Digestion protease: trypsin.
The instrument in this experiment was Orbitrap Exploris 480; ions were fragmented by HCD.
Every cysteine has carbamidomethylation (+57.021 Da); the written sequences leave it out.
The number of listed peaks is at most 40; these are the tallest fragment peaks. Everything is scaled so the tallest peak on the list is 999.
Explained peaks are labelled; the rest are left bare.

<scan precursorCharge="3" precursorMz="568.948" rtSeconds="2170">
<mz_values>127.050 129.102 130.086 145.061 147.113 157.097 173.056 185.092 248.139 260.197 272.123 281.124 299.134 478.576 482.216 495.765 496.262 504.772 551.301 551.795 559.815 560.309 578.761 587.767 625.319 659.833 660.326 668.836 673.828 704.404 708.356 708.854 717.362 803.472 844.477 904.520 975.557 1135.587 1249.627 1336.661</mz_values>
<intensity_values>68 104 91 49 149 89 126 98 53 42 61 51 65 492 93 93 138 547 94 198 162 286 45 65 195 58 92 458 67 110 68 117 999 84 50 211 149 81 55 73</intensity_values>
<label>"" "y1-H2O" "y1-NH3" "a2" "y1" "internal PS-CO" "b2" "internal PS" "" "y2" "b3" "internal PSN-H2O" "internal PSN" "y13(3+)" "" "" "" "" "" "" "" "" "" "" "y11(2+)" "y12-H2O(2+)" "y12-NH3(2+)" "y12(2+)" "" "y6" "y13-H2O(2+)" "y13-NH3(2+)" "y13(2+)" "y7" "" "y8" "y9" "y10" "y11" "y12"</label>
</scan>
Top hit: GDVPSNCATVNRSSLK
Reliability: 99%
Formula: C68H117N23O26S | Intensity explained: 68% | Cleavages seen: 11 of 15 | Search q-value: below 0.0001 | Precursor neutral mass: 1703.822 Da | Order taken from the database: G1-D2, N11-S14